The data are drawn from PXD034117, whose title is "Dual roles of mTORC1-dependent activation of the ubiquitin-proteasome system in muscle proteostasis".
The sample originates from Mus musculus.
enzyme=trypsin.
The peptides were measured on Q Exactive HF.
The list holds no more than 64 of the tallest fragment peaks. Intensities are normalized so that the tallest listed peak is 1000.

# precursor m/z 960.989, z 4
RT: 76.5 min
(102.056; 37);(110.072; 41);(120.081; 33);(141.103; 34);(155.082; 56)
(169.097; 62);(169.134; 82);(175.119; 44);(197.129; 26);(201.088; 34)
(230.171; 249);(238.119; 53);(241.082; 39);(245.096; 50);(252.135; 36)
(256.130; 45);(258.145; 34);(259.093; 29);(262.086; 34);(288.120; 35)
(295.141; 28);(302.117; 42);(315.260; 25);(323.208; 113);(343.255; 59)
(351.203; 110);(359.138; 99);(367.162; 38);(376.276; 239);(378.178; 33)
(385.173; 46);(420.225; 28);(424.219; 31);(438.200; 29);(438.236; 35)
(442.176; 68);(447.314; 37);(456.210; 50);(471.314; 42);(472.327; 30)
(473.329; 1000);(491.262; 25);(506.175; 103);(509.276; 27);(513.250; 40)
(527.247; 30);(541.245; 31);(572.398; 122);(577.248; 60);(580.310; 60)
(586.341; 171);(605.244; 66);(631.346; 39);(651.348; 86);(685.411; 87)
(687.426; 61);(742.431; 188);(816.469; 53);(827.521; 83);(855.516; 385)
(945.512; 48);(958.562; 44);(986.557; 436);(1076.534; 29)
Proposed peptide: (tmt)-IQDVGLMPM(ox)GGM(ox)VPGPVSAAAPASEAAEEEDVPK(tmt) (90%)
Modifications: a TMT 6/10/11-plex tag on the N-terminus, oxidation on M9, oxidation on M12 and a TMT 6/10/11-plex tag on K34
Formula: C159[13C]8H272N38[15N]2O56S3
Theoretical neutral mass: 3839.9037 Da
Protein's organism: Mus musculus
Measured neutral mass: 3839.927 Da
Residues the ladder does not order: P8-E28
Annotated peaks: 473.329 = y2, 986.557 = b7, 855.516 = b6, 230.171 = cleaved tag, 376.276 = y1, 742.431 = b5, 586.341 = b3, 572.398 = y3, 351.203 = internal-VPGP, 506.175 = internal-PM(ox)GGM(ox), 359.138 = internal-PM(ox)GG, 685.411 = b4, 827.521 = a6, 169.134 = internal-VP-CO, 605.244 = internal-PM(ox)GGM(ox)V, 169.097 = internal-AP, 687.426 = y4, 343.255 = b1, 155.082 = internal-PG, 238.119 = internal-PAS-H2O, 816.469 = y5, 245.096 = internal-PM(ox), 456.210 = internal-PASEA, 945.512 = y6, 385.173 = internal-PASE, 256.130 = internal-PAS, 958.562 = a7, 471.314 = b2, 302.117 = internal-PM(ox)G, 241.082 = internal-EE-H2O, 102.056 = imm. E, 252.135 = internal-PGP, 288.120 = internal-ASE, 438.236 = internal-PGPVS, 262.086 = internal-M(ox)GG, 258.145 = internal-VSA, 201.088 = internal-EA, 141.103 = internal-AP-CO, 527.247 = internal-PASEAA, 259.093 = internal-EE, 509.276 = internal-PGPVSA, 197.129 = internal-VP, 315.260 = a1